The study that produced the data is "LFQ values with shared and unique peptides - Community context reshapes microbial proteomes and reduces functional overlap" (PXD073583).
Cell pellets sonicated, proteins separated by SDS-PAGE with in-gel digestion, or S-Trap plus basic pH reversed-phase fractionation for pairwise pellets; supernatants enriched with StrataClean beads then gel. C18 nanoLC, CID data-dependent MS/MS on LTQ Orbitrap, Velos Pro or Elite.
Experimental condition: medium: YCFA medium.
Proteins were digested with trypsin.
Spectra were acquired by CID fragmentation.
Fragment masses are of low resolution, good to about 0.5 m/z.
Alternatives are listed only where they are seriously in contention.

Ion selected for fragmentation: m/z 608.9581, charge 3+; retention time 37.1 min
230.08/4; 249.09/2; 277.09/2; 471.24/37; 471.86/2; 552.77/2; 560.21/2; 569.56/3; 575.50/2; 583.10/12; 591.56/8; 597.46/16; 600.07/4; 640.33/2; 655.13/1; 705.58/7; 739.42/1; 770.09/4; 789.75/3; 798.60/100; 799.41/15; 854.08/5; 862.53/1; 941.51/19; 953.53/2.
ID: TQGETDYLNNEIGKDK
Certainty: very likely, 90%
Alternatives: none found
Calculated monoisotopic mass: 1823.8537 Da
Mass error: -0.7 ppm
Explained intensity: 52%
Source protein: Xylulose kinase (xylB, A0A1M5ZXK1)
Location: 102-117
Organism: Butyrivibrio fibrisolvens
Measured neutral mass: 1823.852 Da
Stretches of unproven order: T5-D6, Y7-K16
Fragment matches: {"798.60": "y(14)++", "597.46": "y(10)++", "705.58": "y(12)++", "770.09": "y(13)++", "230.08": "b(2)+", "575.50": "y(15)+++"}